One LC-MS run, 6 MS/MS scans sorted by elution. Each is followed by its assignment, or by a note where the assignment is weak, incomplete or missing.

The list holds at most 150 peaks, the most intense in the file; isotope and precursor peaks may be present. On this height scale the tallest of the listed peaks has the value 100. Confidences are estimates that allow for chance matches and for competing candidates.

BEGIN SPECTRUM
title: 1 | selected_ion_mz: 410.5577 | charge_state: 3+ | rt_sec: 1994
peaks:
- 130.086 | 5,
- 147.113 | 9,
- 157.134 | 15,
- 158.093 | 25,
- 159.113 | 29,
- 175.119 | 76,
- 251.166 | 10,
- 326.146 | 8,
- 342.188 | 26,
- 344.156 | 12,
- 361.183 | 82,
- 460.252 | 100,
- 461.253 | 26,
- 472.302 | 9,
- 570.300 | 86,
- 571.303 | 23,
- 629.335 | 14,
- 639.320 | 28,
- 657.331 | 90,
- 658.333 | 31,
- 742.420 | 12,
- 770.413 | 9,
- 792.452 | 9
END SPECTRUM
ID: (+57.02)-RQLDSIVGER (fair)
Annotation:
  175.119 y1
  361.183 y3
  460.252 y4
  342.188 b2
  570.300 b4
  657.331 b5
  770.413 b6
  158.093 y1-NH3
  344.156 y3-NH3
  639.320 b5-H2O
  629.335 a5
  742.420 a6
  461.253 y4 13C
  571.303 b4 13C
  658.333 b5 13C

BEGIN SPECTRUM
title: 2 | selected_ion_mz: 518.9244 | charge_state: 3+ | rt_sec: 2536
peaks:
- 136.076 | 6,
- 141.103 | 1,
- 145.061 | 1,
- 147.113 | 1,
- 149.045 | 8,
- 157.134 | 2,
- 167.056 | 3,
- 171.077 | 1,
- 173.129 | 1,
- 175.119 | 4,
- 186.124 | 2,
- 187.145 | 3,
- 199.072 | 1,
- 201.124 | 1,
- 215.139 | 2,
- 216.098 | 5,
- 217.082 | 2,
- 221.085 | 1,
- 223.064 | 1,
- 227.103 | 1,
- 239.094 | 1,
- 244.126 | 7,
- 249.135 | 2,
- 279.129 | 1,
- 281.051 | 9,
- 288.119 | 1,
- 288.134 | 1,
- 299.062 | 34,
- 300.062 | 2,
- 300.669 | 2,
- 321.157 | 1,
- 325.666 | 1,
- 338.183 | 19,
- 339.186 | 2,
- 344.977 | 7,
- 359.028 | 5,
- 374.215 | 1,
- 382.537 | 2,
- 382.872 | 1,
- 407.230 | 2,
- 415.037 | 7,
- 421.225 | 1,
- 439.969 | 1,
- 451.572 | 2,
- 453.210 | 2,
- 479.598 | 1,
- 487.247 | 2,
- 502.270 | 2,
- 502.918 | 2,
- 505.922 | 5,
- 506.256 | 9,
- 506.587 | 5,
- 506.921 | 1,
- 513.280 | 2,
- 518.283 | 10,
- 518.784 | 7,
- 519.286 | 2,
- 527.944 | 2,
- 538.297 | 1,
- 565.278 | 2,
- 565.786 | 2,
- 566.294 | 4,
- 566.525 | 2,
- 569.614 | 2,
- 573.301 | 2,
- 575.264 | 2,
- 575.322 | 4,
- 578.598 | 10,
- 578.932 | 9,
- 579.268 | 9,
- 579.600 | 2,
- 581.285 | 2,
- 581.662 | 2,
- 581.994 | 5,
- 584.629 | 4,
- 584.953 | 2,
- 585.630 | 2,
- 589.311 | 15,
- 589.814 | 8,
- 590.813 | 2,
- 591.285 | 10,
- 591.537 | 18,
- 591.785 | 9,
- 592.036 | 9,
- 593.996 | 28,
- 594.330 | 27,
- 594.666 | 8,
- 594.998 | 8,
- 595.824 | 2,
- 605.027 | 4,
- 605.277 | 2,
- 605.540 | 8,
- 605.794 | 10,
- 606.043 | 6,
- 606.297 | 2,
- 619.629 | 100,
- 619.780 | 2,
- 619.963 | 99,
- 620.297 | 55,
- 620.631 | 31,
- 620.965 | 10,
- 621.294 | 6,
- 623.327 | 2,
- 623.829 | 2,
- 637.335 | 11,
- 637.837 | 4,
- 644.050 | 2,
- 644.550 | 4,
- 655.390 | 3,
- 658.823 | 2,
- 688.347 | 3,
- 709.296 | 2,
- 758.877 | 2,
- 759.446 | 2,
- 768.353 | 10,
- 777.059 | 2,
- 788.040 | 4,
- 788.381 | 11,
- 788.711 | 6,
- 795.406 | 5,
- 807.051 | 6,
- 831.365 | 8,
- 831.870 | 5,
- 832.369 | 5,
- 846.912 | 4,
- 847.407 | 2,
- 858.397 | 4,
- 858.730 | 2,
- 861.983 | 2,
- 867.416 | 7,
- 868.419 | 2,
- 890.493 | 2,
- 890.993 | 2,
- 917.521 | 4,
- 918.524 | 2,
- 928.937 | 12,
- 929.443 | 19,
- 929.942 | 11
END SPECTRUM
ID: (+57.02)-KC(+57.02)QTLVSDIDYR (speculative) / K(+57.02)C(+57.02)QTLVSDIDYR (speculative)
Annotation (best match):
  175.119 y1
  338.183 y2
  453.210 y3
  566.294 y4
  768.353 y6
  867.416 y7
  186.124 b1
  575.264 b4
  288.134 b4^2
  688.347 b5
  321.157 y2-NH3
  279.129 b4-H2O^2
  136.076 imm(Y)
  339.186 y2 13C
  868.419 y7 13C

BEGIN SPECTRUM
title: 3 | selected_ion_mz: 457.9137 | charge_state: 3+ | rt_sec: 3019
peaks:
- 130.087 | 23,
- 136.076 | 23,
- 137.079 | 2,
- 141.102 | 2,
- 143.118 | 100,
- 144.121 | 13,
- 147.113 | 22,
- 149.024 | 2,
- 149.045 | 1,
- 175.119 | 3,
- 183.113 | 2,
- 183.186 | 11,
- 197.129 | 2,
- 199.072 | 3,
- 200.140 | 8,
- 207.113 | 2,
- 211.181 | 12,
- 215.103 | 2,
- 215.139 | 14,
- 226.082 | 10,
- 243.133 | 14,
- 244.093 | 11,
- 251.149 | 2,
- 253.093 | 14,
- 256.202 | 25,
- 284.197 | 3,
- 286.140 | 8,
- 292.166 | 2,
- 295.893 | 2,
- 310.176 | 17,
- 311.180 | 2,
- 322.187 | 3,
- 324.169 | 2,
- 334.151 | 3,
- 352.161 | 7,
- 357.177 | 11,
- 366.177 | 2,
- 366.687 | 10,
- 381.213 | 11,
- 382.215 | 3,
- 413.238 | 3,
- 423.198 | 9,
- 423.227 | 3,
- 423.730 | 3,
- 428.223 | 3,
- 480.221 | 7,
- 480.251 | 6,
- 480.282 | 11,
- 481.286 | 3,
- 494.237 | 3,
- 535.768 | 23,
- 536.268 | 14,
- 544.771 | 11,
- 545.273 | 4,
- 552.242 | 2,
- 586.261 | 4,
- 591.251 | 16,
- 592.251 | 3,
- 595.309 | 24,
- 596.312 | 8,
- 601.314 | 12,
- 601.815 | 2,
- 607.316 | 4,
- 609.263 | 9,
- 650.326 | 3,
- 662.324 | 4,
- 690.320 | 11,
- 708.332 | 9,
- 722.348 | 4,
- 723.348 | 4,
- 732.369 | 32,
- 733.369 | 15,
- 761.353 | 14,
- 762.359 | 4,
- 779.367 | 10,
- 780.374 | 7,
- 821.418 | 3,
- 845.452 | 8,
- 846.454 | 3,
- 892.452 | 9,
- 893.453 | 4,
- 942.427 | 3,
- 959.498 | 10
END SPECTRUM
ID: (+57.02)-IIENLHDVAYK (good)
Error: -0.1 ppm | Cleavages seen: 10 of 10
Annotation:
  147.113 y1
  310.176 y2
  381.213 y3
  480.282 y4
  595.309 y5
  732.369 y6
  366.687 y6^2
  845.452 y7
  423.227 y7^2
  959.498 y8
  480.251 y8^2
  544.771 y9^2
  601.314 y10^2
  284.197 b2
  413.238 b3
  892.452 b7
  130.087 y1-NH3
  292.166 y2-H2O
  535.768 y9-H2O^2
  143.118 a1
  256.202 a2
  215.103 DV internal
  215.139 IE-CO internal
  226.082 EN-H2O internal
  243.133 IE internal
  244.093 EN internal
  251.149 LH internal
  253.093 HD internal
  286.140 DVA internal
  352.161 HDV internal
  357.177 IEN internal
  366.177 LHD internal
  423.198 HDVA internal
  480.221 NLHD internal
  494.237 ENLH internal
  136.076 imm(Y)
  137.079 imm(Y) 13C
  144.121 a1 13C
  311.180 y2 13C
  382.215 y3 13C
  423.730 y7^2 13C
  481.286 y4 13C
  536.268 y9-H2O^2 13C
  545.273 y9^2 13C
  596.312 y5 13C
  601.815 y10^2 13C
  733.369 y6 13C
  846.454 y7 13C
  893.453 b7 13C

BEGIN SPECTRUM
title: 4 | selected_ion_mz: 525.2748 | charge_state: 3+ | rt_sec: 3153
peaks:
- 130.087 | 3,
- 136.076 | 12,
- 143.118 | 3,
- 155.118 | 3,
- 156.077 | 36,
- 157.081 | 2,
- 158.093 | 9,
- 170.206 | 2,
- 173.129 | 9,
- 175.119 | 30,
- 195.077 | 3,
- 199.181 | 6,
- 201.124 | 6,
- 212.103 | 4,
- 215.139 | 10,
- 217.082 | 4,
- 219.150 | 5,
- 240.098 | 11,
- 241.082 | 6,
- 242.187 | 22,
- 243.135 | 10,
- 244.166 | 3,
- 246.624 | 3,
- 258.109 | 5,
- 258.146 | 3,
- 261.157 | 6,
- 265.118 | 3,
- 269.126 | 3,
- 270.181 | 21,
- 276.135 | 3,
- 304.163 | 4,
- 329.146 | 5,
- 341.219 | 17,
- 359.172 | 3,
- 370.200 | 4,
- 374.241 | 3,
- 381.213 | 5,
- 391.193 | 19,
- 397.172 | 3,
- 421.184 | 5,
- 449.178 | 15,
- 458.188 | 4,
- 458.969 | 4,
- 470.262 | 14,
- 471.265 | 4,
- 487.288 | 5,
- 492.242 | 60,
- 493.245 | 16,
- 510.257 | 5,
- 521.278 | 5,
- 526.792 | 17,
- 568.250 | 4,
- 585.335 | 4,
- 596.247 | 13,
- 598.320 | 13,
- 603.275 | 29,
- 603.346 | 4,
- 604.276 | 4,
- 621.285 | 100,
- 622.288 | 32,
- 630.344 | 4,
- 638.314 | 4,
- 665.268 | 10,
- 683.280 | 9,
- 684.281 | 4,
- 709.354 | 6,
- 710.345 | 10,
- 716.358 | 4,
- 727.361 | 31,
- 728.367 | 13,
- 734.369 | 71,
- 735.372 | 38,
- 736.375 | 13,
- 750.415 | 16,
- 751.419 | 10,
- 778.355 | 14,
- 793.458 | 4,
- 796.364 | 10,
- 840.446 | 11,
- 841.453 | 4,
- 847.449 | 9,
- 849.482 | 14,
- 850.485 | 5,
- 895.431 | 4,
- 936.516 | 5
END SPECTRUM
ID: K(+27.99)LAEQELIETSER (good)
Error: +1.9 ppm | Cleavages seen: 11 of 12
Annotation:
  175.119 y1
  304.163 y2
  391.193 y3
  492.242 y4
  246.624 y4^2
  621.285 y5
  734.369 y6
  847.449 y7
  270.181 b2
  341.219 b3
  470.262 b4
  598.320 b5
  727.361 b6
  840.446 b7
  158.093 y1-NH3
  603.275 y5-H2O
  716.358 y6-H2O
  359.172 y6-NH3^2
  242.187 a2
  215.139 EL-CO internal
  217.082 SE internal
  240.098 EQ-H2O internal
  243.135 EL internal
  258.109 EQ internal
  329.146 AEQ internal
  458.188 AEQE internal
  471.265 b4 13C
  493.245 y4 13C
  604.276 y5-H2O 13C
  622.288 y5 13C
  728.367 b6 13C
  735.372 y6 13C
  736.375 y6 13C2
  841.453 b7 13C

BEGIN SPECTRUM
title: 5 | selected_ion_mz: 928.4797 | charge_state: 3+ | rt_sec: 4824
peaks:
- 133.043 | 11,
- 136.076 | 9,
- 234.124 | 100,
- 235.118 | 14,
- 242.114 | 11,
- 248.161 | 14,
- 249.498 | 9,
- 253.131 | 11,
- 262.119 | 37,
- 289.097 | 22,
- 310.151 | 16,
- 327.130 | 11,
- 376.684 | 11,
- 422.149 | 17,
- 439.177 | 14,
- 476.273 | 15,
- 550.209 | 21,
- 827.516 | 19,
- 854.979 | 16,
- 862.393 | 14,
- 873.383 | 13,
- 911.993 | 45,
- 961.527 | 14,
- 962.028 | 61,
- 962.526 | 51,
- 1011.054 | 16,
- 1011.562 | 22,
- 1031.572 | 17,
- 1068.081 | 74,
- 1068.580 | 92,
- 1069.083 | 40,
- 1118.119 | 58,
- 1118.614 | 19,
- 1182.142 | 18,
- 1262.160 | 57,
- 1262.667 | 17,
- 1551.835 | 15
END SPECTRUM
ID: (+57.02)-GFC(+57.02)QVNVVDRPGPPVGPVIFDEVTK (tentative)
Annotation:
  248.161 y2
  476.273 y4
  1551.835 y15
  911.993 y17^2
  961.527 y18^2
  1011.054 y19^2
  1068.081 y20^2
  262.119 b2
  422.149 b3
  550.209 b4
  862.393 b7
  234.124 a2
  289.097 C(+57.02)Q internal
  133.043 imm(C(cam))
  1011.562 y19^2 13C
  1068.580 y20^2 13C
  1069.083 y20^2 13C2

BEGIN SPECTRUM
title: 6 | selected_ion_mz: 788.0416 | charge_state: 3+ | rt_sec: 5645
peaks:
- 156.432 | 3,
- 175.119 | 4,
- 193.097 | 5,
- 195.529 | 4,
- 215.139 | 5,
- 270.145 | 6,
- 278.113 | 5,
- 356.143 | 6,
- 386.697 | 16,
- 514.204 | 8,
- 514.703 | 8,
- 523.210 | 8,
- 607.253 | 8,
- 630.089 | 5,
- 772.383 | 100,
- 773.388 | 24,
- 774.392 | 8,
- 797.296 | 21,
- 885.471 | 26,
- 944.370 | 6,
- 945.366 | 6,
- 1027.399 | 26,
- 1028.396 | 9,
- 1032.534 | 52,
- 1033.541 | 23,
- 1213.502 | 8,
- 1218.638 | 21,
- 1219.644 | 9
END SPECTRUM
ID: (+57.02)-YGSETSDFTVSVFIPEEELR (speculative)
Annotation:
  175.119 y1
  772.383 y6
  386.697 y6^2
  885.471 y7
  1032.534 y8
  1218.638 y10
  278.113 b2
  797.296 b7
  944.370 b8
  1027.399 b9-H2O
  1213.502 b11-H2O
  193.097 a1
  356.143 PEE internal
  773.388 y6 13C
  774.392 y6 13C2
  945.366 b8 13C
  1028.396 b9-H2O 13C
  1033.541 y8 13C
  1219.644 y10 13C

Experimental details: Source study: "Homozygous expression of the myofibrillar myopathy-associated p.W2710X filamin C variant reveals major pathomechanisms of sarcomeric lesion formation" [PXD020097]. In terms of species, the sample is from Mus musculus. Sample details: material: soleus muscle fiber sarcoplasm, laser-microdissected; extract: tryptic digest. The digestion used trypsin. The instrument was Q Exactive.